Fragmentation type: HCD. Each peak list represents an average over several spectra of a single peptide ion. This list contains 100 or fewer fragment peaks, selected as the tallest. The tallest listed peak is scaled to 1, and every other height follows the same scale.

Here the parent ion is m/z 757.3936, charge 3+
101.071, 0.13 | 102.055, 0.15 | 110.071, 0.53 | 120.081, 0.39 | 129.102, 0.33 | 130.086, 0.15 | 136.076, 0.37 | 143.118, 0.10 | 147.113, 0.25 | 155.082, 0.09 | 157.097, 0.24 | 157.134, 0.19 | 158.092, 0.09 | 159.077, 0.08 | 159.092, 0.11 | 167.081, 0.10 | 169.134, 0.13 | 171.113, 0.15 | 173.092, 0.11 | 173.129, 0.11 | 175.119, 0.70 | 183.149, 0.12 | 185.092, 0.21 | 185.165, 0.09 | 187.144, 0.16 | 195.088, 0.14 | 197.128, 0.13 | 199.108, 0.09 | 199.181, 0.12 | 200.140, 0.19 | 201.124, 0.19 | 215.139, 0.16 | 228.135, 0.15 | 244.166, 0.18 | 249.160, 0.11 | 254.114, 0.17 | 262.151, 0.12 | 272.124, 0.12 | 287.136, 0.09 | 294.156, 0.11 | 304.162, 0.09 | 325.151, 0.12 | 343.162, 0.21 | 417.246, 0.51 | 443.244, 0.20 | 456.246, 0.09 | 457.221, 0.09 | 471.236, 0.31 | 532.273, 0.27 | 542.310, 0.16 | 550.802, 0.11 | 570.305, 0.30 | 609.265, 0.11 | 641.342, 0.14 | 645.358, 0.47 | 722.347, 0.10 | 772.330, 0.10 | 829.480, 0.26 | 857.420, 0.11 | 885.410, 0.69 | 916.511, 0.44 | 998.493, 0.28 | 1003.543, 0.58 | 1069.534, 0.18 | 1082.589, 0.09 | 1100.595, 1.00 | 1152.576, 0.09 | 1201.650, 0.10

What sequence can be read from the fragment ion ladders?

The neutral mass is 2269.159 Da for the 3+ precursor at m/z 757.3936.

From a start of water plus a proton (19.018), the y ions read from the C-terminal end:
y1 175.119: +156.101 = R
y2 304.162: +129.043 = E
y3 417.246: +113.084 = L/I
y4 532.273: +115.027 = D
y5 645.358: +113.085 = L/I
y7 829.480: +184.122 = a gap, perhaps A + L/I
y8 916.511: +87.031 = S
y9 1003.543: +87.032 = S
y10 1100.595: +97.052 = P
y11 1201.650: +101.055 = T
Interval from the last y ion to the full peptide (MH+): 1068.52 = a gap, left open

The b-ion series, read from the N-terminus, with a start of 1.007 (one proton):
b? 471.236: +470.229 = a gap, left open
b? 570.305: +99.069 = V
b? 641.342: +71.037 = A
b? 885.410: +244.068 = a gap, perhaps D + E
b? 998.493: +113.083 = L/I
b? 1069.534: +71.041 = A

That gives [470.229]VA[244.068]LATPSS[184.122]LDLER; these steps do not settle the rest. Any L could be I.

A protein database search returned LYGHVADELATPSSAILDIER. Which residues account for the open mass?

470.229: LYGH, 470.228 by calculation
244.068: DE, 244.070 by calculation
184.122: AI, 184.121 by calculation
Total: 2269.159 Da calculated, 2269.159 Da from the precursor.

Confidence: 0.99
Identified fragments: y1 = 175.12, y2 = 304.16, y3 = 417.25, y4 = 532.27, y5 = 645.36, y7 = 829.48, y8 = 916.51, y9 = 1003.54, y10 = 1100.60, y10^2 = 550.80, y11 = 1201.65, b4 = 471.24, b5 = 570.31, b6 = 641.34, b8 = 885.41, b9 = 998.49, b10 = 1069.53, y1-17 = 158.09, y2-17 = 287.14, y10-18 = 1082.59, b11-18 = 1152.58, a2 = 249.16, a4 = 443.24, a5 = 542.31, a8 = 857.42, int VA-28 = 143.12, int AT-18 = 155.08, int PS-28 = 157.10, int SA = 159.08, int PS-18 = 167.08, int VA = 171.11, int AT = 173.09, int PS = 185.09, int GH = 195.09, int TP = 199.11, int PSS-18 = 254.11, int PSS = 272.12, int GHV = 294.16, int PSSA = 343.16, int PSSAI = 456.25, int YGHV = 457.22, immonium E = 102.06, immonium H = 110.07, immonium Y = 136.08